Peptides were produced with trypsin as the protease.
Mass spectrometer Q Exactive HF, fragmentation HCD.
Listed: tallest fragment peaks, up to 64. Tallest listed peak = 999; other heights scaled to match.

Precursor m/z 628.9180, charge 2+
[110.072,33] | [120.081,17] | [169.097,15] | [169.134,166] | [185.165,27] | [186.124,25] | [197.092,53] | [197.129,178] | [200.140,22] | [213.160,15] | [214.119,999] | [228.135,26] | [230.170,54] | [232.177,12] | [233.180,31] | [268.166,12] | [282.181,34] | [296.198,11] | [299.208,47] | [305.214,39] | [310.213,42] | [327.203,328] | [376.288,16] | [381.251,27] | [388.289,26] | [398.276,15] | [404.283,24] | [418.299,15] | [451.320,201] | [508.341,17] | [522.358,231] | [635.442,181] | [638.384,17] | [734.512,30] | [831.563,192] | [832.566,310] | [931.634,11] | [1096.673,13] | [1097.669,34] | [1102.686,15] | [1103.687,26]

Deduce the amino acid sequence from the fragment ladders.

A neutral mass of 1255.821 Da follows from the precursor at m/z 628.9180 with charge 2+.

y series (read from the C-terminus; start 19.018, water plus a proton):
y1 451.320: +432.302 = K(+304.21)
y2 522.358: +71.038 = A
y3 635.442: +113.084 = L/I
y4 734.512: +99.070 = V
y5 831.563: +97.051 = P
Step from the last y ion to MH+: 425.27 = a gap, left open

Take a proton (1.007) as the start and read the b series from the N-terminus:
b2 214.119: +213.112 = a gap that could be G + R, or N + V
b3 327.203: +113.084 = L/I

Across the two ladders, b 327.203 to the complement of y 831.563: 99.07 = V

So far the sequence reads <gap 213.112>LVPVLAK(+304.21), with masses in place of the unread parts. Each L may be isoleucine.

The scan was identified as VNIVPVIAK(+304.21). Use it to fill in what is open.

Gap 213.112 -> VN (213.111)
Whole peptide: calculated 1255.819 Da, measured 1255.821.

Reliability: almost certain, 99%
Ion assignments:
y1 451.320
y2 522.358
y3 635.442
y4 734.512
y5 831.563
b2 214.119
b3 327.203
b2-NH3 197.092
a2 186.124
a3 299.208
int VP-CO 169.134
int IV-CO 185.165
int VP 197.129
int NI-CO 200.140
int IV 213.160
int NI 228.135
int VPV 296.198
int IVP 310.213
int PVIA 381.251
intact tag 305.214